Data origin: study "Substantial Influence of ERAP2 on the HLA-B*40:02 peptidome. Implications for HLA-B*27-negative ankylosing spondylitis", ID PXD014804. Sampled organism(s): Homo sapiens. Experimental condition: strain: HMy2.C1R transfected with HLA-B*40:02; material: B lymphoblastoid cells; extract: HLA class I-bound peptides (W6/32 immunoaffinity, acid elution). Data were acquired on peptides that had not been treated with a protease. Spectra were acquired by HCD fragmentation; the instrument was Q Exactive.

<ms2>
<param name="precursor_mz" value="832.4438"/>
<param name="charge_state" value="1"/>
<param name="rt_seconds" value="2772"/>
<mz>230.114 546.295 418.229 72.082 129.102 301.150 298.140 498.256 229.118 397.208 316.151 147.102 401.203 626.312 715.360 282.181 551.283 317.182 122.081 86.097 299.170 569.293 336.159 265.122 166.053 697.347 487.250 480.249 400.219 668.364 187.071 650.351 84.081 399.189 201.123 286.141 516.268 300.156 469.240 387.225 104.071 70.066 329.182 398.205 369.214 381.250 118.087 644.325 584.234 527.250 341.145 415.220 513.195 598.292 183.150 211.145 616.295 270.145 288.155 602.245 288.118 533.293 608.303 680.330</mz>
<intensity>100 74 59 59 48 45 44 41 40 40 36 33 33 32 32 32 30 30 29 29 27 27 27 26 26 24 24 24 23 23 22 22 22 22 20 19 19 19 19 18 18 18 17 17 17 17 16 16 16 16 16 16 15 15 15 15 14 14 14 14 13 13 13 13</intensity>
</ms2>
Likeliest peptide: VESVTQAV
ID confidence: 99%
Modified residues: none; Monoisotopic mass: 831.4338 Da; Precursor mass error: +3.3 ppm; Cleavages seen: 6 of 7; Source protein: Proteasome subunit alpha type-5 (PSMA5, P28066); Protein positions: 109-116; Species: Homo sapiens; Precursor neutral mass: 831.437 Da; Order not shown by the fragments: V1-E2
Labelled peaks: 72.082 (imm(V)); 118.087 (y1); 201.123 (a2); 229.118 (b2); 288.155 (a3); 299.170 (y3-H2O); 301.150 (int(TQA)); 316.151 (b3); 317.182 (y3); 329.182 (int(VTQ)); 387.225 (a4); 397.208 (b4-H2O); 400.219 (y4-H2O); 401.203 (y4-NH3); 415.220 (b4); 418.229 (y4); 498.256 (b5-H2O); 516.268 (b5); 626.312 (b6-H2O); 644.325 (b6); 697.347 (b7-H2O); 715.360 (b7)